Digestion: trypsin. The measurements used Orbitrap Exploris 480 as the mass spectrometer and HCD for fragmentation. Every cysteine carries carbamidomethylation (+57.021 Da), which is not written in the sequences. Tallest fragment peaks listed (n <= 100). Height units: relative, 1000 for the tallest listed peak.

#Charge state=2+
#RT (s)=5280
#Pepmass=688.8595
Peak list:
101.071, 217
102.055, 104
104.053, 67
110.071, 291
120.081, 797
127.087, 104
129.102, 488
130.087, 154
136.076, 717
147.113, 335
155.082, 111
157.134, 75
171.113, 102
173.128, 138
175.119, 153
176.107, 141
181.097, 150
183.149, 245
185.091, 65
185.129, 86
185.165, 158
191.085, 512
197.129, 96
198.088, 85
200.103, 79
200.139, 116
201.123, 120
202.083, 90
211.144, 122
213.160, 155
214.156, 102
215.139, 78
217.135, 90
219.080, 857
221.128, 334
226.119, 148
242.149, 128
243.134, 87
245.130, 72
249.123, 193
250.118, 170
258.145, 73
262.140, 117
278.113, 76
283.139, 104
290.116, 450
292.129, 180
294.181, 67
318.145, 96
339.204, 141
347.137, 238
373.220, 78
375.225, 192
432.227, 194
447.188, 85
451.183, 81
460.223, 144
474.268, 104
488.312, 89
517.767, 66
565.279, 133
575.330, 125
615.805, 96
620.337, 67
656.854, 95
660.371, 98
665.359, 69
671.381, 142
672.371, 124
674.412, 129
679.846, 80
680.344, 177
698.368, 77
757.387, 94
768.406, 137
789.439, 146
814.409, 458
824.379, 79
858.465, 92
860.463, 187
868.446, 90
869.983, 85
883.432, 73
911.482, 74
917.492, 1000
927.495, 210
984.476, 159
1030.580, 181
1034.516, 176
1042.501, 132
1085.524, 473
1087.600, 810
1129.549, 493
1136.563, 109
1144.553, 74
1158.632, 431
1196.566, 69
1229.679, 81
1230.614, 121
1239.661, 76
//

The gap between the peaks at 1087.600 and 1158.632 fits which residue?
Measured gap 71.032 versus residue mass 71.037: a match to alanine (A).

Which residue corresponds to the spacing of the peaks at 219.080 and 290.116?
Difference 71.036, in line with alanine (A) (residue mass 71.037).

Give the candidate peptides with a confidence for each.
M[Oxidation]AAGLGADVSILDK
ID confidence: confident, 99%

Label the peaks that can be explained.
{"Imm-M": 104.053, "y1-H2O+": 129.102, "y1-NH3+": 130.087, "y1+": 147.113, "b2-CH4SO+": 155.082, "a2+": 191.085, "int(AAG)": 200.103, "b2+": 219.080, "b3-CH4SO+": 226.119, "int(AGL)": 242.149, "y2+": 262.140, "b4-CH4SO+": 283.139, "b3+": 290.116, "b4+": 347.137, "y3+": 375.225, "a5+": 432.227, "b5+": 460.223, "y4+": 488.312, "y5+": 575.330, "y6+": 674.412, "parent-H2O++": 679.846, "parent-NH3++": 680.344, "y7+": 789.439, "y8+": 860.463, "y9+": 917.492, "b11-H2O+": 984.476, "y10+": 1030.580, "y11+": 1087.600, "y12+": 1158.632, "y13+": 1229.679, "b13+": 1230.614}